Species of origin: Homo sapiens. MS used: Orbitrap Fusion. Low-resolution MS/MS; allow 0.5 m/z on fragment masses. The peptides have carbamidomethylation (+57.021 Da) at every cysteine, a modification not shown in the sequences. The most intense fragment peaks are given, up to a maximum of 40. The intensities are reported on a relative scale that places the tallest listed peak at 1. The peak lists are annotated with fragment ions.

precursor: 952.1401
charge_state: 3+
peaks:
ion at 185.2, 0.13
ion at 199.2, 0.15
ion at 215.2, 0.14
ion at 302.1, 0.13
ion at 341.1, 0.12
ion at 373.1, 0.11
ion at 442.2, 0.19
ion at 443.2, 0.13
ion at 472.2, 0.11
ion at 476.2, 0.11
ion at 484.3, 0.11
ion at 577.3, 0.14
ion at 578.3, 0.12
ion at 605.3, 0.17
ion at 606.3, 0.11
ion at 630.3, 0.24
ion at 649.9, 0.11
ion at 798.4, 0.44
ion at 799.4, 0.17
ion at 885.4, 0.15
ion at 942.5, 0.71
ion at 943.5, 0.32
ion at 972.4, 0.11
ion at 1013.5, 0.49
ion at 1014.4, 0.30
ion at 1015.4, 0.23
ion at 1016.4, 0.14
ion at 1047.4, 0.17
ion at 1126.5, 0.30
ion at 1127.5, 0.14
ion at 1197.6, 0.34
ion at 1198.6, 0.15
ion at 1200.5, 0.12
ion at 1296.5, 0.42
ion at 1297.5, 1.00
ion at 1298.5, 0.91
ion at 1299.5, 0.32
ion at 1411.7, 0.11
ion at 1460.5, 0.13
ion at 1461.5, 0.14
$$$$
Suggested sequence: unassigned
Observed mass: 2853.398 Da